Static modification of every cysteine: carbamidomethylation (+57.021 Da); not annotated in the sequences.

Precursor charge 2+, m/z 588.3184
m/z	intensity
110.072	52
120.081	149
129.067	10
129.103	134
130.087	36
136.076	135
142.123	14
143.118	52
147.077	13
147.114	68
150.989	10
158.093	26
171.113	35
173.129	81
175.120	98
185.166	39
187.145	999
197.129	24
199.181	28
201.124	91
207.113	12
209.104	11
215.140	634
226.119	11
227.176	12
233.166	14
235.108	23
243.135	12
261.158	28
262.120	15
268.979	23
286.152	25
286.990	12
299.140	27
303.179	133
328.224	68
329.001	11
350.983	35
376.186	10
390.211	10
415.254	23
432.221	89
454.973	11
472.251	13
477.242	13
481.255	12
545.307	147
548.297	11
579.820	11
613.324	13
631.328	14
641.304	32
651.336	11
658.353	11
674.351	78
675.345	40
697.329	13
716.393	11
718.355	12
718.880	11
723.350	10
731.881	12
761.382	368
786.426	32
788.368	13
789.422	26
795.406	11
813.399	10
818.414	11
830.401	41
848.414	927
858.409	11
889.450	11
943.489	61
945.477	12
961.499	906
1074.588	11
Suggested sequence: TLLSSELEQR
Posterior probability: 0.99
Lower-ranked matches: -
Modifications: none
Theoretical neutral mass: 1174.6194 Da
Matched intensity: 79%
Bonds covered: 9 of 9
Protein: Coiled-coil domain-containing protein 92 (CCDC92, Q53HC0)
Measured neutral mass: 1174.622 Da
Residues whose order the peaks leave open: none
Peak annotations: 158.093 -> y1-NH3, 173.129 -> internal LS-CO, 175.120 -> y1, 187.145 -> a2, 197.129 -> b2-H2O, 199.181 -> internal LL-CO, 201.124 -> internal LS, 215.140 -> b2, 227.176 -> internal LL, 243.135 -> internal EL, 286.152 -> y2-NH3, 303.179 -> y2, 328.224 -> b3, 415.254 -> b4, 432.221 -> y3, 472.251 -> y8-H2O 2+, 481.255 -> y8 2+, 545.307 -> y4, 613.324 -> b6-H2O, 631.328 -> b6, 674.351 -> y5, 761.382 -> y6, 830.401 -> y7-H2O, 848.414 -> y7, 943.489 -> y8-H2O, 961.499 -> y8, 1074.588 -> y9

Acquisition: organism=Homo sapiens. Dissociation method: HCD.